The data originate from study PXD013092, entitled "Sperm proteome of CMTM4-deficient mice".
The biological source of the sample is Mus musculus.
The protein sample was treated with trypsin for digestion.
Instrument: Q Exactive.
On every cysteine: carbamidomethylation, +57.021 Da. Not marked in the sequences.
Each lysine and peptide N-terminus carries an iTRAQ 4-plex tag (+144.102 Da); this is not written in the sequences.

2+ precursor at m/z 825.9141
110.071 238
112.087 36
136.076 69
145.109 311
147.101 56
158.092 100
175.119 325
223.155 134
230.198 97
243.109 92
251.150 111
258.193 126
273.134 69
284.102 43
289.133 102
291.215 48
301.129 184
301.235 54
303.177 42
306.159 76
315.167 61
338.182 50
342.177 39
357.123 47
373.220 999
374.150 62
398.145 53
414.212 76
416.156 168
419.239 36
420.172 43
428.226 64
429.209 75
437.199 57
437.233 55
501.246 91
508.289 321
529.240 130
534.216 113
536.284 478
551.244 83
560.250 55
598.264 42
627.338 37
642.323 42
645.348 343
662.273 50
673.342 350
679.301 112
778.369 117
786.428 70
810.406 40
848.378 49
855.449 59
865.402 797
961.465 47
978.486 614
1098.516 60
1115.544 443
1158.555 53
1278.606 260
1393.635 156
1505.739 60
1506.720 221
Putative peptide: LDYHISVQNMMR (confidence 0.99)
Modified residues: only the fixed ones
Chemical formula: C68[13C]3H115N20[15N]O20S2
Theoretical neutral mass: 1649.8140 Da
Precursor mass error: -0.2 ppm
Source protein: ATP synthase peripheral stalk subunit b, mitochondrial (Atp5pb, Q9CQQ7)
Observed mass: 1649.814 Da
Residues whose order the peaks leave open: none
Fragment matches: 110.071: imm. H, 112.087: imm. R-NH3, 136.076: imm. Y, 145.109: cleaved tag, 158.092: y1-NH3, 175.119: y1, 223.155: int. HI-CO, 230.198: a1, 243.109: int. QN, 251.150: int. HI, 258.193: b1, 273.134: int. YH-CO, 289.133: y2-NH3, 301.129: int. YH, 306.159: y2, 315.167: int. SVQ, 338.182: int. HIS, 342.177: int. VQN, 373.220: b2, 374.150: int. QNM, 414.212: int. YHI, 416.156: int. DYH, 420.172: y3-NH3, 428.226: b6-H2O(2+), 429.209: int. SVQN, 437.199: y3, 437.233: b6(2+), 501.246: int. YHIS, 508.289: a3, 529.240: int. DYHI, 534.216: y4-NH3, 536.284: b3, 551.244: y4, 645.348: a4, 662.273: y5-NH3, 673.342: b4, 679.301: y5, 778.369: y6, 786.428: b5, 848.378: y7-NH3, 855.449: b6-H2O, 865.402: y7, 961.465: y8-NH3, 978.486: y8, 1098.516: y9-NH3, 1115.544: y9, 1278.606: y10, 1393.635: y11